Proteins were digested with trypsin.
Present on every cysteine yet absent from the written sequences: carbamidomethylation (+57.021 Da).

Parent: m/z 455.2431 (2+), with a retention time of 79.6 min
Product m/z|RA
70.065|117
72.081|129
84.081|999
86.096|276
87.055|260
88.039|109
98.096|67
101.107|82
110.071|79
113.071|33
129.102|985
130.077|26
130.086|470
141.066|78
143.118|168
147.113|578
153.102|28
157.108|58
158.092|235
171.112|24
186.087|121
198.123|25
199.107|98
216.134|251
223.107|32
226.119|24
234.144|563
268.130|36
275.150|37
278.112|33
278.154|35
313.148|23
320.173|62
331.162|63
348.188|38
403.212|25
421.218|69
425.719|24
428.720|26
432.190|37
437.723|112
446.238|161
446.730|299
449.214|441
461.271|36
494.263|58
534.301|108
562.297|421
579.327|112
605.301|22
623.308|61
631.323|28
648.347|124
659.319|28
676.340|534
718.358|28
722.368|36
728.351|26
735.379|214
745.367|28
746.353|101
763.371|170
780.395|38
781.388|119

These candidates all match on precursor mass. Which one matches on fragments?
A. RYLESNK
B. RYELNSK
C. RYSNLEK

The peptide is RYELNSK (B). Matched b and y ions: 5 for A, 9 for B and 3 for C.

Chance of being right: 99%
Assigned peaks: 84.081 imm K-NH3; 129.102 y1-H2O; 147.113 y1; 234.144 y2; 676.340 b5; 130.086 y1-NH3; 449.214 b3; 562.297 b4; 446.730 prec-NH3^2; 86.096 imm L/I; 87.055 imm N; 216.134 y2-H2O; 735.379 a6; 763.371 b6; 446.238 prec-H2O^2; 648.347 a5; 534.301 a4; 101.107 imm K; 421.218 a3; 331.162 y3-NH3; 320.173 b2; 348.188 y3; 432.190 b3-NH3; 461.271 y4; 659.319 b5-NH3; 745.367 b6-H2O